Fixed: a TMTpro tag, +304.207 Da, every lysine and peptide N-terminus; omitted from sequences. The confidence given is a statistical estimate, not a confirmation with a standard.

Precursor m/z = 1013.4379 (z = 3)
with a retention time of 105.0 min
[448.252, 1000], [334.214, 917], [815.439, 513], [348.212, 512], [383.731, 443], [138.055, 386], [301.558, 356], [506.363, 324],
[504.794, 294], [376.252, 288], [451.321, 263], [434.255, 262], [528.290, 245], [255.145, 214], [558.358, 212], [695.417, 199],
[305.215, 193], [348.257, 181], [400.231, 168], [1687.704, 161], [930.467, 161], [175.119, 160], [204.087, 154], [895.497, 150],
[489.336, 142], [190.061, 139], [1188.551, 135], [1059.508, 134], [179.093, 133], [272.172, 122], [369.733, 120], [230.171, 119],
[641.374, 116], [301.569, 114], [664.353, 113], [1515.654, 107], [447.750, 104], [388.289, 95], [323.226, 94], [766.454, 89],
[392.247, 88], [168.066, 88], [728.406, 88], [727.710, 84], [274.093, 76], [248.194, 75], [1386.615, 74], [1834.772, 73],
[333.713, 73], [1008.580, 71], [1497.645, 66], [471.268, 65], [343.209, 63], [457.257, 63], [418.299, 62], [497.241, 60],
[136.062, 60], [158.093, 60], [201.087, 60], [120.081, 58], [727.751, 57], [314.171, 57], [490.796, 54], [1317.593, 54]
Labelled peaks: y1 = 175.119, y2 = 272.172, y3 = 343.209, y4 = 400.231, y5 = 471.268, y6 = 528.290, y7 = 641.374, y8 = 728.406, y9 = 815.439, y10 = 930.467, y11 = 1059.508, y12 = 1188.551, y13 = 1317.593, b1 = 376.252, b2 = 489.336, b6^2 = 497.241, y1-NH3 = 158.093, y2-NH3 = 255.145, y14-H3PO4 = 1386.615, y15-H3PO4 = 1515.654, y17-H3PO4 = 1687.704, y18-H3PO4 = 1834.772, b3-H3PO4 = 558.358, b4-H3PO4 = 695.417, b4-H3PO4^2 = 348.212, b5-H3PO4 = 766.454, b5-H3PO4^2 = 383.731, b6-H3PO4 = 895.497, b6-H3PO4^2 = 448.252, b7-H3PO4 = 1008.580, b7-H3PO4^2 = 504.794, b10-H3PO4^2 = 664.353, a1 = 348.257, internal AE = 201.087, internal AEL = 314.171, F immonium = 120.081, intact tag = 305.215
Likeliest peptide: ALS(ph)HAELFGDES(ph)EEEDSSLGAGAPR (near certain)
Modified residues: phosphorylation on S3 and phosphorylation on S12; Calculated mass: 3037.2916 Da; Error: +0.1 ppm; Intensity explained: 61%; Bond coverage: 16 of 24; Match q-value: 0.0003; Species: Mus musculus; Observed mass: 3037.292 Da; Residues whose order the peaks leave open: S3-E6, L7-S12

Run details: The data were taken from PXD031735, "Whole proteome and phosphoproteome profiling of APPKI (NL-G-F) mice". Taxon: Mus musculus. Digestion enzyme: trypsin. Instrument and fragmentation method: Q Exactive HF, HCD.